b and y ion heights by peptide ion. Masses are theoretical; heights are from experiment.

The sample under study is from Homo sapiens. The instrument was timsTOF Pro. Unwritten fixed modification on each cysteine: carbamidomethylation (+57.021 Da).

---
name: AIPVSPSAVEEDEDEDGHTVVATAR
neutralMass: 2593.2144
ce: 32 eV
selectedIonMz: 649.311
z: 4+
ions:
  - [1155.5753, 4606, "y11"]
  - [1026.5327, 3999, "y10"]
  - [936.4163, 5209, "y17^2"]
  - [911.5057, 4423, "y9"]
  - [886.8821, 4121, "y16^2"]
  - [854.4843, 3696, "y8"]
  - [822.3608, 9999, "y15^2"]
  - [757.8395, 3696, "y14^2"]
  - [723.4036, 3879, "b8"]
  - [717.4254, 4362, "y7"]
  - [700.3260, 3213, "y13^2"]
  - [652.3665, 6908, "b7"]
  - [616.3777, 3029, "y6"]
  - [578.2913, 5820, "y11^2"]
  - [517.3093, 3274, "y5"]
  - [468.2816, 2181, "b5"]
  - [347.2037, 3940, "y3"]

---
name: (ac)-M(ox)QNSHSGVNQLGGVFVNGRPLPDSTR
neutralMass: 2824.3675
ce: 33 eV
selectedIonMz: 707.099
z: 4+
ions:
  - [1141.4691, 2176, "b10"]
  - [1013.4105, 2486, "b9"]
  - [964.0109, 3886, "y18^2"]
  - [906.9894, 4404, "y17^2"]
  - [899.3676, 2176, "b8"]
  - [842.9601, 8754, "y16^2"]
  - [807.8701, 3108, "b15^2"]
  - [800.2992, 3264, "b7"]
  - [786.4181, 4819, "y15^2"]
  - [785.4152, 1243, "y7"]
  - [757.9073, 4506, "y14^2"]
  - [729.3966, 4196, "y13^2"]
  - [684.8017, 4506, "b13^2"]
  - [679.8624, 3574, "y12^2"]
  - [656.2457, 4248, "b5"]
  - [627.7802, 4921, "b11^2"]
  - [606.3282, 9999, "y11^2"]
  - [575.2784, 2954, "y5"]
  - [571.2382, 5439, "b10^2"]
  - [363.1987, 2954, "y3"]
  - [318.1118, 3574, "b2"]
  - [276.1666, 5751, "y2"]

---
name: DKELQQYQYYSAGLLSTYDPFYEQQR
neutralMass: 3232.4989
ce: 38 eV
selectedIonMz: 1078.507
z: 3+
ions:
  - [1517.6907, 3935, "b12"]
  - [1466.1716, 4257, "b24^2"]
  - [1433.6332, 1871, "y11"]
  - [1359.6216, 3806, "b10"]
  - [1256.0894, 3161, "b21^2"]
  - [1246.5739, 3032, "y20^2"]
  - [1245.5535, 9999, "y9"]
  - [1165.0422, 3095, "y19^2"]
  - [1134.0288, 3095, "b19^2"]
  - [1082.4901, 4516, "y8"]
  - [1076.5153, 1548, "b18^2"]
  - [1033.4949, 4902, "b8"]
  - [1019.4813, 4580, "y17^2"]
  - [967.4632, 3547, "y7"]
  - [944.4598, 6840, "b16^2"]
  - [905.4363, 4257, "b7"]
  - [900.9438, 5678, "b15^2"]
  - [870.4105, 4709, "y6"]
  - [858.9150, 3935, "y14^2"]
  - [844.4017, 6259, "b14^2"]
  - [830.4043, 6904, "y13^2"]
  - [787.8597, 6386, "b13^2"]
  - [723.8304, 6645, "b11^2"]
  - [723.3420, 3547, "y5"]
  - [717.3203, 3806, "y11^2"]
  - [680.3144, 5419, "b10^2"]
  - [673.8042, 6064, "y10^2"]
  - [614.3144, 4194, "b5"]
  - [560.2787, 4516, "y4"]
  - [541.7487, 9159, "y8^2"]
  - [486.2558, 4128, "b4"]
  - [484.2352, 7807, "y7^2"]
  - [431.2361, 5615, "y3"]

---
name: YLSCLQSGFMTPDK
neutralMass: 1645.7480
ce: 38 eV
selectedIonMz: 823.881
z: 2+
ions:
  - [1187.5223, 621, "b10"]
  - [1123.5452, 4721, "y10"]
  - [1056.4819, 3230, "b9"]
  - [1010.4612, 6210, "y9"]
  - [882.4026, 1553, "y8"]
  - [795.3705, 4284, "y7"]
  - [591.2807, 2981, "y5"]
  - [524.2173, 4533, "b4"]
  - [359.1925, 9999, "y3"]

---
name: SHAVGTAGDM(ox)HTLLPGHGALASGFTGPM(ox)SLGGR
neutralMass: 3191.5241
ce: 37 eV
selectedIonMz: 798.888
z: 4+
ions:
  - [1494.7369, 4143, "y16"]
  - [1366.6783, 1500, "y14"]
  - [1253.5942, 4499, "y13"]
  - [1182.5571, 1999, "y12"]
  - [1095.5251, 2428, "y11"]
  - [1049.5104, 5786, "b22^2"]
  - [893.4387, 4714, "y19^2"]
  - [891.4353, 3999, "y9"]
  - [796.3584, 5214, "b9"]
  - [790.3876, 7572, "y8"]
  - [781.3750, 9999, "b16^2"]
  - [752.8643, 4929, "b15^2"]
  - [733.3661, 4284, "y7"]
  - [719.3614, 4499, "y15^2"]
  - [647.7959, 9501, "b13^2"]
  - [636.3134, 6640, "y6"]
  - [624.3100, 9711, "b7"]
  - [591.2538, 3999, "b12^2"]
  - [553.2729, 8715, "b6"]
  - [489.2780, 3999, "y5"]
  - [452.2252, 8783, "b5"]
  - [446.2213, 8144, "y9^2"]
  - [395.6974, 7358, "y8^2"]
  - [367.1867, 5571, "y7^2"]
  - [296.1353, 9140, "b3"]
  - [225.0982, 2214, "b2"]

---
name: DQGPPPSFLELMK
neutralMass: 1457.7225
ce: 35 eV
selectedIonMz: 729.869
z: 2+
ions:
  - [1215.6442, 3974, "y11"]
  - [1061.5699, 6410, "y9"]
  - [964.5172, 9999, "y8"]
  - [867.4645, 3589, "y7"]
  - [633.3640, 9740, "y5"]
  - [520.2800, 8334, "y4"]
  - [301.1143, 8715, "b3"]

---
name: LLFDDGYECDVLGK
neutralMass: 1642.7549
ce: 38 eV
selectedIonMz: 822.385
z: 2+
ions:
  - [1417.5940, 4716, "y12"]
  - [1270.5256, 3679, "y11"]
  - [1228.4827, 3300, "b10"]
  - [1155.4987, 3020, "y10"]
  - [1040.4717, 8398, "y9"]
  - [983.4503, 4621, "y8"]
  - [953.4251, 5566, "b8"]
  - [824.3825, 6508, "b7"]
  - [820.3869, 8959, "y7"]
  - [691.3444, 4150, "y6"]
  - [604.2977, 6225, "b5"]
  - [531.3137, 6132, "y5"]
  - [489.2708, 2170, "b4"]
  - [416.2867, 7450, "y4"]
  - [374.2438, 5849, "b3"]
  - [317.2183, 6508, "y3"]
  - [227.1754, 9716, "b2"]
  - [204.1343, 9999, "y2"]

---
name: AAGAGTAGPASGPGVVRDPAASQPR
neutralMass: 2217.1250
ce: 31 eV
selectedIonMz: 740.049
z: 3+
ions:
  - [1010.0220, 5000, "y22^2"]
  - [974.5034, 8041, "y21^2"]
  - [945.9927, 5869, "y20^2"]
  - [895.4688, 3781, "y19^2"]
  - [859.9503, 9823, "y18^2"]
  - [841.4163, 1087, "y8"]
  - [831.4395, 9999, "y17^2"]
  - [830.9237, 6132, "b20^2"]
  - [812.3897, 2043, "b11"]
  - [782.9131, 3825, "y16^2"]
  - [747.3946, 3869, "y15^2"]
  - [746.8788, 4216, "b18^2"]
  - [726.3893, 4912, "y7"]
  - [725.3577, 4956, "b10"]
  - [703.8786, 3217, "y14^2"]
  - [675.3679, 3303, "y13^2"]
  - [629.3365, 391, "y6"]
  - [557.2678, 2522, "b8"]
  - [548.7965, 5390, "y10^2"]
  - [500.2463, 3608, "b7"]
  - [499.2623, 6957, "y9^2"]
  - [487.2623, 2347, "y4"]
  - [429.2092, 4694, "b6"]
  - [421.2118, 2739, "y8^2"]
  - [328.1616, 3869, "b5"]
  - [272.1717, 1999, "y2"]
  - [271.1401, 3217, "b4"]

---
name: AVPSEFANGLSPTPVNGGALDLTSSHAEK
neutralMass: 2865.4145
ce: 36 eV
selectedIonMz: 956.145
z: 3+
ions:
  - [1467.7478, 2214, "b15"]
  - [1399.6812, 4497, "y14"]
  - [1348.6617, 5434, "y27^2"]
  - [1300.1354, 2820, "y26^2"]
  - [1285.6383, 2348, "y13"]
  - [1271.6266, 604, "b13"]
  - [1192.0980, 1878, "y24^2"]
  - [1171.5953, 3020, "y11"]
  - [1118.5638, 4362, "y23^2"]
  - [1100.5582, 2013, "y10"]
  - [1083.0453, 7582, "y22^2"]
  - [1073.5262, 4094, "b11"]
  - [1026.0238, 5502, "y21^2"]
  - [997.5131, 2281, "y20^2"]
  - [987.4742, 1744, "y9"]
  - [986.4942, 7450, "b10"]
  - [940.9711, 9999, "y19^2"]
  - [897.4551, 5839, "y18^2"]
  - [873.4101, 1276, "b9"]
  - [872.4472, 6845, "y8"]
  - [848.9286, 5234, "y17^2"]
  - [816.3887, 6913, "b8"]
  - [798.4048, 8256, "y16^2"]
  - [759.3632, 2954, "y7"]
  - [702.3457, 4025, "b7"]
  - [700.3442, 8256, "y14^2"]
  - [658.3155, 4094, "y6"]
  - [631.3086, 3891, "b6"]
  - [586.3013, 6376, "y11^2"]
  - [571.2834, 4563, "y5"]
  - [550.7828, 5703, "y10^2"]
  - [484.2514, 6777, "y4"]
  - [484.2402, 3488, "b5"]
  - [355.1976, 4094, "b4"]
  - [347.1925, 4765, "y3"]

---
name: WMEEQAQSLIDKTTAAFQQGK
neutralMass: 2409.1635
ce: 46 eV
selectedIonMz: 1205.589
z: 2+
ions:
  - [1103.4827, 2678, "b9"]
  - [850.4418, 4643, "y8"]
  - [775.3079, 4284, "b6"]
  - [749.3940, 7680, "y7"]
  - [704.2708, 2232, "b5"]
  - [607.3198, 9999, "y5"]
  - [576.2123, 6786, "b4"]
  - [460.2514, 4196, "y4"]
  - [447.1697, 9106, "b3"]
  - [318.1271, 5000, "b2"]

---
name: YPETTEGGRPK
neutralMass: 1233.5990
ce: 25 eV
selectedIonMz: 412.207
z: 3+
ions:
  - [974.4902, 2783, "y9"]
  - [845.4476, 3725, "y8"]
  - [744.3999, 3842, "y7"]
  - [643.3522, 3215, "y6"]
  - [592.2613, 2431, "b5"]
  - [536.2751, 6782, "y10^2"]
  - [514.3096, 9999, "y5"]
  - [491.2137, 2079, "b4"]
  - [487.7487, 3332, "y9^2"]
  - [457.2881, 2824, "y4"]
  - [423.2274, 2196, "y8^2"]
  - [390.1660, 1451, "b3"]
  - [322.1797, 863, "y6^2"]
  - [261.1234, 2903, "b2"]
  - [244.1656, 2353, "y2"]

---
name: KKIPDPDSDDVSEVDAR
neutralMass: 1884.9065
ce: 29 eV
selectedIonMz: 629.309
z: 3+
ions:
  - [1297.6271, 370, "b12"]
  - [1210.5950, 3786, "b11"]
  - [1207.5073, 370, "y11"]
  - [1111.5266, 864, "b10"]
  - [1092.4803, 2551, "y10"]
  - [1005.4484, 3210, "y9"]
  - [996.4996, 2058, "b9"]
  - [890.4214, 2634, "y8"]
  - [881.4727, 1893, "b8"]
  - [879.4130, 1810, "y16^2"]
  - [820.8861, 2676, "b15^2"]
  - [794.4407, 1399, "b7"]
  - [775.3945, 3579, "y7"]
  - [758.8235, 3210, "y14^2"]
  - [713.8384, 3332, "b13^2"]
  - [679.4138, 1852, "b6"]
  - [676.3260, 9999, "y6"]
  - [652.7837, 4855, "y12^2"]
  - [649.3171, 7118, "b12^2"]
  - [605.8011, 2221, "b11^2"]
  - [589.2940, 5883, "y5"]
  - [582.3610, 3786, "b5"]
  - [556.2669, 7612, "b10^2"]
  - [498.7535, 5512, "b9^2"]
  - [467.3340, 4609, "b4"]
  - [460.2514, 4897, "y4"]
  - [441.2400, 4238, "b8^2"]
  - [397.7240, 4692, "b7^2"]
  - [388.2009, 3003, "y7^2"]
  - [370.2813, 4484, "b3"]
  - [361.1830, 4443, "y3"]
  - [338.6667, 4814, "y6^2"]
  - [246.1561, 3498, "y2"]

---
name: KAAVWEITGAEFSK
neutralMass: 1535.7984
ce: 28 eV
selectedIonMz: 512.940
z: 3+
ions:
  - [852.4462, 3457, "y8"]
  - [739.3621, 6728, "y7"]
  - [685.3668, 9999, "b6"]
  - [638.3144, 9345, "y6"]
  - [581.2930, 6913, "y5"]
  - [556.3242, 1869, "b5"]
  - [491.2480, 7568, "y9^2"]
  - [381.2133, 5795, "y3"]
  - [370.2449, 8222, "b4"]

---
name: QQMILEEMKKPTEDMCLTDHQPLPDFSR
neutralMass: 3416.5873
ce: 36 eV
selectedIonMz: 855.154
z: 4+
ions:
  - [1294.0865, 6645, "b21^2"]
  - [1144.0277, 3220, "y19^2"]
  - [1096.5535, 1576, "y9"]
  - [959.4945, 1712, "y8"]
  - [916.9332, 5615, "b15^2"]
  - [916.4088, 9999, "y15^2"]
  - [851.4130, 6713, "b14^2"]
  - [831.4359, 3425, "y7"]
  - [729.3782, 7602, "b12^2"]
  - [630.3279, 6230, "b10^2"]
  - [621.2991, 3767, "y5"]
  - [524.2463, 3698, "y4"]
  - [480.2509, 6508, "y8^2"]
  - [409.2194, 2876, "y3"]
  - [388.1649, 5546, "b3"]